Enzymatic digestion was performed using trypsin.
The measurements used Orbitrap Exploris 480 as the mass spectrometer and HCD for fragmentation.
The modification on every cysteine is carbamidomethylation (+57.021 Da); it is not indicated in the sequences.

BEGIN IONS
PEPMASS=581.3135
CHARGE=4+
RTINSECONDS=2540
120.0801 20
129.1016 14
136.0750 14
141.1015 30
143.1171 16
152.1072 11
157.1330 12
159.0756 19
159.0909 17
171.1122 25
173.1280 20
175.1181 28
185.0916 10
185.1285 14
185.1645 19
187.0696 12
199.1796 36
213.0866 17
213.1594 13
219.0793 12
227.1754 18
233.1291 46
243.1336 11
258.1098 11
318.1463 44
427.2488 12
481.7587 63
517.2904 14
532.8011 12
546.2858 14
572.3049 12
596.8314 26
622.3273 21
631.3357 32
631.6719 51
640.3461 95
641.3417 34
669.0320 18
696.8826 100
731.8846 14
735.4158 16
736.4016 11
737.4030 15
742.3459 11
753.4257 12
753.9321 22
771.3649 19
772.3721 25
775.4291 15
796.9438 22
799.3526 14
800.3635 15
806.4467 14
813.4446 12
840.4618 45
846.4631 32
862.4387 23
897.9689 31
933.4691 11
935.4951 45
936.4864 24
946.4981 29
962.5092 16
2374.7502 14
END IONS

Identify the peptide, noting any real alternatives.
VAM(+15.99)IPDSSLISQVHLRPSAER
Probability: 99%

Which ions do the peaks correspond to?
143.1171 a2; 171.1122 b2; 175.1181 y1; 318.1463 b3; 532.8011 y9 2+; 596.8314 y10 2+; 631.3357 y17 3+; 631.6719 y17 3+ isotope; 640.3461 y11 2+; 669.0320 y18 3+; 696.8826 y12 2+; 753.4257 y13 2+; 796.9438 y14 2+; 799.3526 b8-H2O; 840.4618 y15 2+; 897.9689 y16 2+; 946.4981 y17 2+

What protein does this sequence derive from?
CARMIL pleckstrin homology domain-containing protein (crml-1, Q21301), residues 938 to 958.

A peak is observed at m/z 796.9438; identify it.
You are looking at y14 2+ at m/z 796.9438, which corresponds to the last 14 residues (SLISQVHLRPSAER), charge 2+.